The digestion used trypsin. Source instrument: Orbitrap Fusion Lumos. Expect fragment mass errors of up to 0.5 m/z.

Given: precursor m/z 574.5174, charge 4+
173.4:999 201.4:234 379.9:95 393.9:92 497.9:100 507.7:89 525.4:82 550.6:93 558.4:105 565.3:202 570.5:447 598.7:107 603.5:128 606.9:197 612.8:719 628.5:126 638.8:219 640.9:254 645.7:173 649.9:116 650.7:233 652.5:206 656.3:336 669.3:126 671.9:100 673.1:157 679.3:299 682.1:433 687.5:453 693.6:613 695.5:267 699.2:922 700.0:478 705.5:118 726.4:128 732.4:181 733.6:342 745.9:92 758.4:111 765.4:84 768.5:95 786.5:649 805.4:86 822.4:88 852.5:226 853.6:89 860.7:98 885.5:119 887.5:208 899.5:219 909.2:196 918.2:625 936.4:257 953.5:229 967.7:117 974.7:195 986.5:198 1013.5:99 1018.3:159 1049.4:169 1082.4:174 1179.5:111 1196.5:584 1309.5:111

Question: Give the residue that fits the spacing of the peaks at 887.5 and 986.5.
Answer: The peaks are 99.0 apart, matching valine (V) with residue mass 99.1.

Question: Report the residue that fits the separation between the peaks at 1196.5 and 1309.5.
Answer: The residue matching the gap of 113.0 is leucine or isoleucine (L/I), residue mass 113.1.

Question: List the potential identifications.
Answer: {"TVETRDGQVINETSHHDDLE": "high, 99%"}

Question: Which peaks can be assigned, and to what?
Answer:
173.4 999 ?
201.4 234 ?
379.9 95 ?
393.9 92 ?
497.9 100 ?
507.7 89 ?
525.4 82 ?
550.6 93 b10^2
558.4 105 ?
565.3 202 ?
570.5 447 ?
598.7 107 ?
603.5 128 ?
606.9 197 ?
612.8 719 ?
628.5 126 ?
638.8 219 ?
640.9 254 ?
645.7 173 ?
649.9 116 ?
650.7 233 ?
652.5 206 ?
656.3 336 y17^3
669.3 126 ?
671.9 100 b12^2
673.1 157 ?
679.3 299 ?
682.1 433 ?
687.5 453 ?
693.6 613 ?
695.5 267 ?
699.2 922 y18^3
700.0 478 ?
705.5 118 ?
726.4 128 ?
732.4 181 y19^3
733.6 342 ?
745.9 92 ?
758.4 111 ?
765.4 84 y6
768.5 95 ?
786.5 649 ?
805.4 86 ?
822.4 88 ?
852.5 226 y7
853.6 89 y7+i
860.7 98 ?
885.5 119 ?
887.5 208 b8
899.5 219 ?
909.2 196 ?
918.2 625 ?
936.4 257 ?
953.5 229 y8
967.7 117 ?
974.7 195 ?
986.5 198 b9
1013.5 99 ?
1018.3 159 b18^2
1049.4 169 ?
1082.4 174 y9
1179.5 111 ?
1196.5 584 y10
1309.5 111 y11

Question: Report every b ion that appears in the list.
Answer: b8, b9, b10, b12 and b18.

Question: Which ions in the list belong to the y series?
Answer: y6, y7, y8, y9, y10, y11, y17, y18 and y19.

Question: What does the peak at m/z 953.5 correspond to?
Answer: The signal at m/z 953.5 corresponds to y8, namely the last 8 residues (TSHHDDLE), charge 1+.